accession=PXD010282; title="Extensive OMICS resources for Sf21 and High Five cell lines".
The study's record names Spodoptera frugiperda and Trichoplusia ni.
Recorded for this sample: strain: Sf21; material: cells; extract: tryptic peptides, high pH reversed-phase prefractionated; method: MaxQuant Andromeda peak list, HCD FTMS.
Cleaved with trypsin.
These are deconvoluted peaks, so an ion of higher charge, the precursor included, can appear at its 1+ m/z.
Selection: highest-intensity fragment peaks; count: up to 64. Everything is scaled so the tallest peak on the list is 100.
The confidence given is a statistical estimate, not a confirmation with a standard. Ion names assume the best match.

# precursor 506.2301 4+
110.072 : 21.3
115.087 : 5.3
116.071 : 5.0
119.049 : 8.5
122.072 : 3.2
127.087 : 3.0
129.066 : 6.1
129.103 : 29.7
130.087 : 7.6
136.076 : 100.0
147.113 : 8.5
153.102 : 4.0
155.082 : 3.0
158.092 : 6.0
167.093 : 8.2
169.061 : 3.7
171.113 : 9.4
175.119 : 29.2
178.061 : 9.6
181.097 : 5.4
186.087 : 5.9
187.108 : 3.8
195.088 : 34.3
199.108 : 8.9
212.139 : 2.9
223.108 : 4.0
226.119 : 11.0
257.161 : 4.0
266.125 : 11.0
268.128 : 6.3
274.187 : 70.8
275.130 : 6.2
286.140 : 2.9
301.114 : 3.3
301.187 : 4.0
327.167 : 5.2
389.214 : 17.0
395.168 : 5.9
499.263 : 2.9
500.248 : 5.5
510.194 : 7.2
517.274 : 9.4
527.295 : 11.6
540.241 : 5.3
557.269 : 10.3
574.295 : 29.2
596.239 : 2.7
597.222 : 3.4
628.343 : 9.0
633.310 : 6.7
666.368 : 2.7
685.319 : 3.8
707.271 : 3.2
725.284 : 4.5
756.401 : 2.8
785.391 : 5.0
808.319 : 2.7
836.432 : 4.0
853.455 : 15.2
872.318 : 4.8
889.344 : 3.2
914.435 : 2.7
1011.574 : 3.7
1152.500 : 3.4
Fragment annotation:
m/z 175.119: y1
m/z 274.187: y2
m/z 389.214: y3
m/z 517.274: y4
m/z 574.295: y5
m/z 195.088: b2
m/z 266.125: b3
m/z 395.168: b4
m/z 510.194: b5
m/z 597.222: b6
m/z 725.284: b7
m/z 872.318: b8
m/z 158.092: y1-NH3
m/z 257.161: y2-NH3
m/z 499.263: y4-H2O
m/z 500.248: y4-NH3
m/z 557.269: y5-NH3
m/z 707.271: b7-H2O
m/z 808.319: b8-CH4SO
m/z 167.093: a2
m/z 171.113: internal PT-CO
m/z 181.097: internal PT-H2O
m/z 186.087: internal GQ
m/z 199.108: internal PT
m/z 268.128: internal PTS-H2O
m/z 286.140: internal PTS
m/z 301.114: internal GQD
m/z 110.072: H immonium
m/z 136.076: Y immonium
Possible peptides: {"GHAEDSQM[Oxidation]KPTSYGQDVR": "99%"}
Modifications: oxidation on M8; Formula: C82H128N26O32S; Theoretical neutral mass: 2020.8909 Da; Error: +0.2 ppm; Bond coverage: 12 of 17; Residues the ladder does not order: G1-H2, K9-Y13